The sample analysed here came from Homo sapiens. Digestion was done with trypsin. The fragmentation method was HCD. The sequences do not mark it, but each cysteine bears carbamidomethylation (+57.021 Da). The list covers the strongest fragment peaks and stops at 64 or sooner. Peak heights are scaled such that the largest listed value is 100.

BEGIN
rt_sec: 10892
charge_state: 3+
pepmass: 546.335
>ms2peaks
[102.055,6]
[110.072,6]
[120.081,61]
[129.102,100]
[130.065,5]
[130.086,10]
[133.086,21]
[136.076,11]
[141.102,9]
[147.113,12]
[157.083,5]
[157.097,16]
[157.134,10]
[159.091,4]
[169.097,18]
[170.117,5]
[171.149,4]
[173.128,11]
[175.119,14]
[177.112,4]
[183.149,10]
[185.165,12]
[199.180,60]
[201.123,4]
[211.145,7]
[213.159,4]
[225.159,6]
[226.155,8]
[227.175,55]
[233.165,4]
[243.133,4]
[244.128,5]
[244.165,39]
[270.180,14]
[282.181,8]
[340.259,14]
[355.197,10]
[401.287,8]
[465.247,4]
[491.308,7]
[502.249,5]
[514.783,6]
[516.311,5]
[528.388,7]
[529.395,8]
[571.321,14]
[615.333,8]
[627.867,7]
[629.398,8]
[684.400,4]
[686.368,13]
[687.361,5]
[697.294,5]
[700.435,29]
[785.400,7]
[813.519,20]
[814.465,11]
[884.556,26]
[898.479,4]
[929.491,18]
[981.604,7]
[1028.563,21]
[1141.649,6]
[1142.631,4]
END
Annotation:
y1	147.113
y2	244.165
y4	502.249
y5	615.333
y6	686.368
y7	814.465
y8	929.491
y8^2+	465.247
y9	1028.563
y9^2+	514.783
y10	1141.649
y10^2+	571.321
y11^2+	627.867
b2	157.097
b3	270.180
y1-17	130.086
y2-18	226.155
y3-18	355.197
a2	129.102
int(ILL)	340.259
Imm-E	102.055
Peptide call: GVILLIVDKALEEPK (confidence 0.99)
Modified residues: none
Elemental formula: C76H133N17O22
Monoisotopic mass: 1635.9811 Da
Share of listed intensity explained: 39%
Organism: Homo sapiens